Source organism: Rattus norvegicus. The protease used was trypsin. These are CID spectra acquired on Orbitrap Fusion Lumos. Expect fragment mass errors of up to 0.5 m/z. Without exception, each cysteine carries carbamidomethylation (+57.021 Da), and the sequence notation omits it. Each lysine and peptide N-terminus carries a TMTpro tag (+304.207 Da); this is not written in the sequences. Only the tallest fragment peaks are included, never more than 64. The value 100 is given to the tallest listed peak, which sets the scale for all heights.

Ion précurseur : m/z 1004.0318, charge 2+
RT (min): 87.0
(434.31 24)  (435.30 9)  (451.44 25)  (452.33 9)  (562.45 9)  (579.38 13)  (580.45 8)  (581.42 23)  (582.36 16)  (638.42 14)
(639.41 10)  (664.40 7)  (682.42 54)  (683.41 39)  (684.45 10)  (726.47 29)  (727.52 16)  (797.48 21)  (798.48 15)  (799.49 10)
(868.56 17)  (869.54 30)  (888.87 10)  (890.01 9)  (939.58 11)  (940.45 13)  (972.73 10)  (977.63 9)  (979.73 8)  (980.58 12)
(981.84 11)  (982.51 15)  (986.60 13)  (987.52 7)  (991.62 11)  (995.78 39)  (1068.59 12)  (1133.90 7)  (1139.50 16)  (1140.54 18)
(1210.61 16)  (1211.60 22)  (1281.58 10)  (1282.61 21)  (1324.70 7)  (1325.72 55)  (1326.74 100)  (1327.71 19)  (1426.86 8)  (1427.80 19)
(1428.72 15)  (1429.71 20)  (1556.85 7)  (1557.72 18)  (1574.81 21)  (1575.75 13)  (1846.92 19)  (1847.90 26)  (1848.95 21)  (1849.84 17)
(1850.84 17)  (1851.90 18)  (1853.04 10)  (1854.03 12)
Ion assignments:
ion	m/z
y1 +K	451.44
y2 +Q	579.38
y3 +F	726.47
y4 +A	797.48
y5 +A	868.56
y7 +AQ[Deamidated]	1068.59
y9 +PC	1325.72
y10 +T	1426.86
b1 +E	434.31
b2 +F	581.42
b3 +T	682.42
b5 +PC	939.58
b7 +AQ[Deamidated]	1139.50
b8 +A	1210.61
b9 +A	1281.58
b10 +F	1428.72
y2-NH3	562.45
y6-NH3	980.58
y8-NH3	1211.60
b3-H2O	664.40
a6	982.51
b1 iso1	435.30
y1 iso1	452.33
y3 iso1	727.52
Best match: EFTPCAQ[Deamidated]AAFQK
Probability correct: 98%
Mods: deamidation on Q7
Error: +3.1 ppm
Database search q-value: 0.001
Stretches of unproven order: P4-C5, A6-Q7